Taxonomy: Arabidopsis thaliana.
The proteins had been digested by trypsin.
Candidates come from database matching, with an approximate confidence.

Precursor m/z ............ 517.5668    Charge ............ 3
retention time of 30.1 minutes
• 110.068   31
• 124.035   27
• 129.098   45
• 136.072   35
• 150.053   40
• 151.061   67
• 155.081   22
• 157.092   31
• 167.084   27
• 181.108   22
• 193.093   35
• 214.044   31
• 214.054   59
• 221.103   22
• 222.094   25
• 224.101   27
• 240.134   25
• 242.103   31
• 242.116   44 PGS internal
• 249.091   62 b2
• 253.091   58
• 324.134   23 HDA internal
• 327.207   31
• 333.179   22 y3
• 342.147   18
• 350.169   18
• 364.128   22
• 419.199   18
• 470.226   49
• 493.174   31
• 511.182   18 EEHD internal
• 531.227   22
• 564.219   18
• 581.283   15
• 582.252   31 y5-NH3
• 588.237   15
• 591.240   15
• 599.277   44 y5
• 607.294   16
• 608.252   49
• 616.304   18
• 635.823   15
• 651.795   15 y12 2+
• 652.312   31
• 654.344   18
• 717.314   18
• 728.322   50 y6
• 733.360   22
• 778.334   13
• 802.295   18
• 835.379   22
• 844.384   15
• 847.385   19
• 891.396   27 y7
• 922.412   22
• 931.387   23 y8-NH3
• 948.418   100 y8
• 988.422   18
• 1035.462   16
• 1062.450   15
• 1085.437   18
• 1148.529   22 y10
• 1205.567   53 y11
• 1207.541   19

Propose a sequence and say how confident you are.
TM[Oxidation]PGSLGYEEHDAK - secure, 99%

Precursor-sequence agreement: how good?
With a calculated m/z of 517.5646, the error comes to +4.3 ppm.